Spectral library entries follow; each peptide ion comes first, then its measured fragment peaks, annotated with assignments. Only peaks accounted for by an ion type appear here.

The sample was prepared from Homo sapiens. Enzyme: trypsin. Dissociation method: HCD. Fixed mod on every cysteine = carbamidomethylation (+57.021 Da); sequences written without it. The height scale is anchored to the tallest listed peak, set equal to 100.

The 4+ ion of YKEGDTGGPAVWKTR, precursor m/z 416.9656
MZ = 127.087; rel = 8.0; ion = int GP-CO
MZ = 136.076; rel = 76.6; ion = imm Y
MZ = 141.102; rel = 12.6; ion = int PA-CO
MZ = 155.082; rel = 7.7; ion = int GP
MZ = 158.093; rel = 3.4; ion = y(1)-NH3
MZ = 159.092; rel = 19.7; ion = imm W
MZ = 169.097; rel = 14.2; ion = int PA
MZ = 175.119; rel = 24.5; ion = y(1)
MZ = 189.087; rel = 33.0; ion = int DT-CO
MZ = 212.103; rel = 15.8; ion = int GGP
MZ = 217.082; rel = 29.6; ion = int DT
MZ = 226.119; rel = 10.7; ion = int GPA
MZ = 268.166; rel = 8.1; ion = int PAV
MZ = 275.140; rel = 2.6; ion = b(2)-NH3
MZ = 276.166; rel = 21.2; ion = y(2)
MZ = 283.141; rel = 14.6; ion = int GGPA
MZ = 286.505; rel = 12.5; ion = y(7)+++
MZ = 292.165; rel = 9.3; ion = b(2)
MZ = 295.674; rel = 7.9; ion = y(4)++
MZ = 345.208; rel = 8.3; ion = y(5)++
MZ = 380.728; rel = 10.0; ion = y(6)++
MZ = 404.261; rel = 37.1; ion = y(3)
MZ = 412.711; rel = 2.5; ion = parent-NH3++++
MZ = 421.208; rel = 3.0; ion = b(3)
MZ = 429.255; rel = 38.6; ion = y(7)++
MZ = 430.194; rel = 10.1; ion = int KEGD
MZ = 457.765; rel = 26.5; ion = y(8)++
MZ = 478.231; rel = 2.8; ion = b(4)
MZ = 486.276; rel = 43.5; ion = y(9)++
MZ = 536.801; rel = 8.4; ion = y(10)++
MZ = 590.342; rel = 100.0; ion = y(4)
MZ = 593.255; rel = 9.2; ion = b(5)
MZ = 689.410; rel = 51.2; ion = y(5)
MZ = 760.444; rel = 27.5; ion = y(6)
MZ = 790.333; rel = 3.0; ion = b(8)-H2O
MZ = 857.498; rel = 6.4; ion = y(7)
P(correct): 99%

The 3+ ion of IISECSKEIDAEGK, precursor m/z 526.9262
MZ = 102.055; rel = 15.0; ion = imm E
MZ = 129.102; rel = 52.1; ion = y(1)-H2O
MZ = 130.086; rel = 9.5; ion = y(1)-NH3
MZ = 133.043; rel = 18.6; ion = imm C(cam)
MZ = 147.113; rel = 16.2; ion = y(1)
MZ = 186.123; rel = 13.5; ion = y(2)-H2O
MZ = 189.087; rel = 13.4; ion = int SE-CO
MZ = 199.180; rel = 100.0; ion = a(2)
MZ = 201.123; rel = 5.8; ion = int IS
MZ = 204.134; rel = 47.5; ion = y(2)
MZ = 217.081; rel = 14.5; ion = int SE
MZ = 227.175; rel = 18.9; ion = b(2)
MZ = 315.166; rel = 8.0; ion = y(3)-H2O
MZ = 330.168; rel = 4.6; ion = int ISE
MZ = 333.176; rel = 5.2; ion = y(3)
MZ = 373.134; rel = 4.3; ion = int DAEG
MZ = 377.112; rel = 7.9; ion = int SEC
MZ = 404.213; rel = 18.6; ion = y(4)
MZ = 519.239; rel = 9.4; ion = y(5)
MZ = 568.765; rel = 23.6; ion = y(10)++
MZ = 624.282; rel = 4.7; ion = y(11)-H2O++
MZ = 632.325; rel = 7.0; ion = y(6)
MZ = 633.284; rel = 5.3; ion = y(11)++
MZ = 667.798; rel = 4.7; ion = y(12)-H2O++
MZ = 676.802; rel = 75.7; ion = y(12)++
MZ = 733.345; rel = 20.5; ion = y(13)++
MZ = 761.365; rel = 11.4; ion = y(7)
MZ = 889.460; rel = 6.8; ion = y(8)
MZ = 976.493; rel = 9.8; ion = y(9)
MZ = 1136.523; rel = 5.8; ion = y(10)
P(correct): 99%

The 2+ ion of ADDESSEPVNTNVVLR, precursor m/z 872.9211
MZ = 159.077; rel = 2.9; ion = a(2)
MZ = 175.119; rel = 8.5; ion = y(1)
MZ = 187.072; rel = 6.0; ion = b(2)
MZ = 199.071; rel = 6.5; ion = int ES-H2O
MZ = 216.098; rel = 1.8; ion = int NT
MZ = 217.082; rel = 8.0; ion = int ES
MZ = 227.067; rel = 1.8; ion = int DE-H2O
MZ = 231.061; rel = 4.9; ion = int DD
MZ = 245.077; rel = 14.4; ion = int DE
MZ = 284.088; rel = 1.7; ion = b(3)-H2O
MZ = 288.203; rel = 6.4; ion = y(2)
MZ = 302.098; rel = 11.3; ion = b(3)
MZ = 311.170; rel = 2.0; ion = int PVN
MZ = 314.098; rel = 5.9; ion = int DES-H2O
MZ = 332.109; rel = 7.9; ion = int DES
MZ = 342.092; rel = 2.7; ion = int DDE-H2O
MZ = 360.103; rel = 4.3; ion = int DDE
MZ = 387.271; rel = 10.1; ion = y(3)
MZ = 403.146; rel = 2.8; ion = a(4)
MZ = 413.130; rel = 3.1; ion = b(4)-H2O
MZ = 431.141; rel = 3.8; ion = b(4)
MZ = 447.137; rel = 1.8; ion = int DDES
MZ = 486.340; rel = 3.7; ion = y(4)
MZ = 500.162; rel = 3.8; ion = b(5)-H2O
MZ = 506.300; rel = 1.9; ion = y(9)++
MZ = 518.173; rel = 2.2; ion = b(5)
MZ = 587.193; rel = 1.7; ion = b(6)-H2O
MZ = 600.383; rel = 5.8; ion = y(5)
MZ = 625.330; rel = 2.6; ion = int PVNTNV
MZ = 701.430; rel = 7.1; ion = y(6)
MZ = 716.236; rel = 2.0; ion = b(7)-H2O
MZ = 798.450; rel = 2.6; ion = y(7)-NH3
MZ = 815.474; rel = 14.6; ion = y(7)
MZ = 914.542; rel = 4.0; ion = y(8)
MZ = 993.587; rel = 2.8; ion = y(9)-H2O
MZ = 994.573; rel = 6.0; ion = y(9)-NH3
MZ = 1011.595; rel = 100.0; ion = y(9)
MZ = 1122.630; rel = 1.9; ion = y(10)-H2O
MZ = 1140.638; rel = 7.8; ion = y(10)
MZ = 1227.672; rel = 9.1; ion = y(11)
MZ = 1314.704; rel = 6.1; ion = y(12)
P(correct): 99%